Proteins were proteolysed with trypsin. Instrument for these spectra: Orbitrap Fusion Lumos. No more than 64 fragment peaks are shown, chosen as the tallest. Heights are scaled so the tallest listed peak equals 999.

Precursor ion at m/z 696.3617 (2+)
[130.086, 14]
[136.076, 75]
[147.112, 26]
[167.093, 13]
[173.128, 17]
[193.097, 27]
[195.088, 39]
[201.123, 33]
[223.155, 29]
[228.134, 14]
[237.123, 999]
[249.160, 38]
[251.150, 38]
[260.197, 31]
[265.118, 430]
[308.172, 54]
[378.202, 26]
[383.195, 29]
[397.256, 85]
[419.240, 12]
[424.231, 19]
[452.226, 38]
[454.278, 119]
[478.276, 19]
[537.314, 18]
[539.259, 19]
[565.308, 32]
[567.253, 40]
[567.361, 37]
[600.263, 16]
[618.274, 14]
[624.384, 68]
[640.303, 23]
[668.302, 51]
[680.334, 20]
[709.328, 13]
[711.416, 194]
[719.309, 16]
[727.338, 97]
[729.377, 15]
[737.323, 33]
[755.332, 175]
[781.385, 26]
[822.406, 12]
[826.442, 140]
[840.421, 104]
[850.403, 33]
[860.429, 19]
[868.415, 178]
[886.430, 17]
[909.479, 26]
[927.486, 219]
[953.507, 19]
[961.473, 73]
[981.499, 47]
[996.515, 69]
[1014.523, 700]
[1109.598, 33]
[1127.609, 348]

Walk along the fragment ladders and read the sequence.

Precursor: m/z 696.3617; charge: 2+; neutral mass: 1390.709 Da.

y ladder from the C-terminus, baseline water + proton = 19.018:
y1 147.112: +128.094 = K
y2 260.197: +113.085 = L/I
y3 397.256: +137.059 = H
y4 454.278: +57.022 = G
y5 567.361: +113.083 = L/I
y6 624.384: +57.023 = G
y7 711.416: +87.032 = S
y8 826.442: +115.026 = D
y9 927.486: +101.044 = T
y10 1014.523: +87.037 = S
y11 1127.609: +113.086 = L/I
Gap between the last y ion and the whole peptide (MH+): 264.11 = a gap that could be T + Y

In the b series, reading runs from the N-terminus and begins at a proton (1.007):
b2 265.118: +264.111 = a gap that could be T + Y
b3 378.202: +113.084 = L/I

From these steps alone: (264.111 Da)LSTDSGLGHLK. Each L may be isoleucine.

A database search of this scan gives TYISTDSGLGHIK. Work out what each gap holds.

TY weighs 264.111, for the gap of 264.111.
Its calculated mass is 1390.709 Da, and the precursor gives 1390.709.

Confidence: almost certain, 99%
Interpreted peaks:
* 237.123 = a2
* 1014.523 = y10
* 265.118 = b2
* 1127.609 = y11
* 927.486 = y9
* 711.416 = y7
* 826.442 = y8
* 454.278 = y4
* 397.256 = y3
* 136.076 = imm Y
* 996.515 = y10-H2O
* 624.384 = y6
* 308.172 = int LGH
* 195.088 = int GH
* 251.150 = int HI
* 567.361 = y5
* 201.123 = int IS
* 1109.598 = y11-H2O
* 260.197 = y2
* 223.155 = int HI-CO
* 909.479 = y9-H2O
* 147.112 = y1
* 378.202 = b3
* 173.128 = int IS-CO
* 130.086 = y1-NH3
* 228.134 = int GLG
* 167.093 = int GH-CO